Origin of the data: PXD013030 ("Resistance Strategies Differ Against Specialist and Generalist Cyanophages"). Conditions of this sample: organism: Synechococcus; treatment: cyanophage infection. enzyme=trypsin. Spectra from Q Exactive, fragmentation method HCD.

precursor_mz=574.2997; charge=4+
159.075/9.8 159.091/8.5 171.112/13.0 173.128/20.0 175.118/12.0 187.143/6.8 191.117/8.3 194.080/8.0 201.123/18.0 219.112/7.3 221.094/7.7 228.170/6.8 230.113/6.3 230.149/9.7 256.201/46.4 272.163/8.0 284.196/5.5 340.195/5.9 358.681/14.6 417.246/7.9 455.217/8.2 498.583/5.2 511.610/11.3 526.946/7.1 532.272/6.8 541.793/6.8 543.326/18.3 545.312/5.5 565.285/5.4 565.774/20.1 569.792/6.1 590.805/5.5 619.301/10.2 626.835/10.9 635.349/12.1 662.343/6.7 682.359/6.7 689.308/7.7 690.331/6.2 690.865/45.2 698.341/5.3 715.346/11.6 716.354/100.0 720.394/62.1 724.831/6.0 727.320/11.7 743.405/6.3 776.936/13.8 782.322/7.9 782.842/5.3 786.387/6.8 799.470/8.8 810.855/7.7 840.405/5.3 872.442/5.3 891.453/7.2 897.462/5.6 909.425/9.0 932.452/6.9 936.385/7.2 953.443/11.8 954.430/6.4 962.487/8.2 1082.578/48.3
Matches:
* SIVKPGAEIHGYQPTPSDIER (0.90)
Modified residues: none
Molecular formula: C101H160N28O33
Theoretical neutral mass: 2293.1703 Da
Mass error: -0.2 ppm
Backbone bonds with an ion: 8 of 20
Precursor neutral mass: 2293.170 Da
Order not fixed by the main ion series: S1-I2, V3-Y12, P14-T15, I19-E20
Fragment matches:
- y1, 175.118
- y3, 417.246
- y4, 532.272
- y5, 619.301
- y6, 716.354
- y6(2+), 358.681
- b2, 201.123
- b12(2+), 626.835
- b13(2+), 690.865
- b15(3+), 526.946
- y6-H2O, 698.341
- b13-NH3(2+), 682.359
- a2, 173.128
- prec-H2O(4+), 569.792